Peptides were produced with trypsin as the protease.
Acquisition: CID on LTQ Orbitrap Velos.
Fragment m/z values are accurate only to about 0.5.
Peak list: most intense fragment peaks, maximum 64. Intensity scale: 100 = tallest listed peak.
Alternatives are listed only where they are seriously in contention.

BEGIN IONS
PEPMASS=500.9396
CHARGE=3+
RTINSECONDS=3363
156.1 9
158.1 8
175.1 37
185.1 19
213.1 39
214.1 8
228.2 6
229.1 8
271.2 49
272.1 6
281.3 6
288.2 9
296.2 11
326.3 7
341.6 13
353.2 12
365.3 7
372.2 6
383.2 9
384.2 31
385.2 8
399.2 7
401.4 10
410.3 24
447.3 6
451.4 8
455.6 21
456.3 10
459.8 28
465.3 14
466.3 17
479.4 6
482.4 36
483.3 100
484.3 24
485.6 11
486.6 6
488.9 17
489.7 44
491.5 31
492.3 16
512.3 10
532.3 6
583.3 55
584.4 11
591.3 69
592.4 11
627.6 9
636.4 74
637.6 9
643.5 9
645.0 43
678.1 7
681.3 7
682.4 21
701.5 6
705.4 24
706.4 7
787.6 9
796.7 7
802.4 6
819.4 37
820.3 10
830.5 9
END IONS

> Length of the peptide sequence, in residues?
A total of 14 residues.

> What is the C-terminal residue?
Lysine, i.e. K.

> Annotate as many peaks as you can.
365.3 is y3 +AFK | 591.3 is y5 +PE | 296.2 is y5++ | 705.4 is y6 +N | 353.2 is y6++ | 819.4 is y7 +N | 410.3 is y7++ | 459.8 is y8++ +V | 645.0 is y12++ | 701.5 is y13++ +L | 213.1 is b2 +VL | 399.2 is b4 +AD | 512.3 is b5 +L | 583.3 is b6 +A | 682.4 is b7 +V | 341.6 is b7++ | 802.4 is y7-NH3 | 185.1 is a2 | 584.4 is b6 isotope | 592.4 is y5 isotope | 706.4 is y6 isotope | 820.3 is y7 isotope

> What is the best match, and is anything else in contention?
VLADLAVNNPEAFK
Assignment confidence: confident, 99%

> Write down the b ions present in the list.
b2, b4, b5, b6 and b7.